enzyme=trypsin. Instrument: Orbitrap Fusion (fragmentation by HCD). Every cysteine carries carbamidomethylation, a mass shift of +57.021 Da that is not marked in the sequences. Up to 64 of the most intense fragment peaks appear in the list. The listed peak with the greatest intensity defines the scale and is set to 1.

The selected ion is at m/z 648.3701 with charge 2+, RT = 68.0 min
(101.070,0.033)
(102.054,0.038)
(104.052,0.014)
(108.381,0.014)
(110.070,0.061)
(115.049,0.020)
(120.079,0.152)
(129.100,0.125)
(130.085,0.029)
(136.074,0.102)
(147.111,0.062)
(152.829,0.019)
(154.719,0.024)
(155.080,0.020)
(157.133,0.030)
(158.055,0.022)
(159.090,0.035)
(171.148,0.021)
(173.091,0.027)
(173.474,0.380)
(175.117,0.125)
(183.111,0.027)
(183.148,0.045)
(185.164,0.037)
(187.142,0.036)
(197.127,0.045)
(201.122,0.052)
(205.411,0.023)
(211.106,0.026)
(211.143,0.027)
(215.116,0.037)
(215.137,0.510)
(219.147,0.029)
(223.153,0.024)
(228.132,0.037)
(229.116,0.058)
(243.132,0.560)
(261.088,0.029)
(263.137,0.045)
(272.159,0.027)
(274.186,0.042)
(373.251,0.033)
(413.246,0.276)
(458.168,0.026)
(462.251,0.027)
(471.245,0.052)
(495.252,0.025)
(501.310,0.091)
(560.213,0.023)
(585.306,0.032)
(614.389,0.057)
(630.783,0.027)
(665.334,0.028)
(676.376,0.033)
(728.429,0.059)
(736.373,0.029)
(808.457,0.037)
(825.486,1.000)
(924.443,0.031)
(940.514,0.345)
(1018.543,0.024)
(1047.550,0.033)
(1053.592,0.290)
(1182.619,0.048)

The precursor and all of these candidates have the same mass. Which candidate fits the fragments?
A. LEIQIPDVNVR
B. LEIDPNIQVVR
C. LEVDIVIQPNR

The peptide is LEIDPNIQVVR (B). Series b and y, matched ions: 5 for A, 12 for B and 3 for C.

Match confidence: 99%
What each peak is:
m/z 101.070: immonium Q
m/z 102.054: immonium E
m/z 175.117: y1
m/z 201.122: int(ID-CO)
m/z 215.137: a2
m/z 228.132: int(NI)
m/z 229.116: int(ID)
m/z 243.132: b2
m/z 274.186: y2
m/z 373.251: y3
m/z 413.246: y7^2+
m/z 462.251: y8-NH3^2+
m/z 471.245: b4
m/z 501.310: y4
m/z 614.389: y5
m/z 728.429: y6
m/z 808.457: y7-NH3
m/z 825.486: y7
m/z 940.514: y8
m/z 1053.592: y9